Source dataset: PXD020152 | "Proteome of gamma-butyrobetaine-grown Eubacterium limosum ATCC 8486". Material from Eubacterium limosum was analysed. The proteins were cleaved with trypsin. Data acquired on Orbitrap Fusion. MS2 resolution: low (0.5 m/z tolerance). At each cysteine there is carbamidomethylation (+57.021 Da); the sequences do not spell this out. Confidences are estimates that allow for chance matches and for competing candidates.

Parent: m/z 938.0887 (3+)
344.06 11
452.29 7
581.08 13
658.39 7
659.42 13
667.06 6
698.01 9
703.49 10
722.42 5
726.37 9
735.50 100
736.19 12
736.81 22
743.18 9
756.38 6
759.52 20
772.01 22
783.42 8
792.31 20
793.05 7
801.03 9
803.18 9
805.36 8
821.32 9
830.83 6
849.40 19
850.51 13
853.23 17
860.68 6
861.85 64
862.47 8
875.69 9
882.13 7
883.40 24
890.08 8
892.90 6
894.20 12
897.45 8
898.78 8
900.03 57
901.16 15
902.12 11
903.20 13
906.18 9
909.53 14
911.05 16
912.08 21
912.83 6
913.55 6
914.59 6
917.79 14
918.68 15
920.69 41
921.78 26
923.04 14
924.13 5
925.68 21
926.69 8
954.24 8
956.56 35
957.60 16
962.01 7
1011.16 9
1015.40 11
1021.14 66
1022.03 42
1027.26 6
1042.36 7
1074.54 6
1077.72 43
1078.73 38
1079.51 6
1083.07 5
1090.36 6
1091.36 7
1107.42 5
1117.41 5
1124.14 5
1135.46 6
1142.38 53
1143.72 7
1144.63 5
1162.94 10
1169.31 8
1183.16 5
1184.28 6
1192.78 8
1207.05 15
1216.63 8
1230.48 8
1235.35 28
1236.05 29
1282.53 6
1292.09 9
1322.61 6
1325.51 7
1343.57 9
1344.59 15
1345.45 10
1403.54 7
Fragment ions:
1011.16	y8
1142.38	y9 +M
735.50	y12^2 +PDD
849.40	y14^2 +DI
900.03	y15^2 +T
956.56	y16^2 +I
1021.14	y17^2 +E
1077.72	y18^2 +I
1235.35	y21^2 +GEE
344.06	b3 +DDL
772.01	b7
1230.48	b11
1343.57	b12 +I
736.19	y6-H2O
1325.51	b12-H2O
Suggested sequence: DDLGEEIEITDIPDDMKEEAESYR, very high
PTMs: none; Precursor error: +5.8 ppm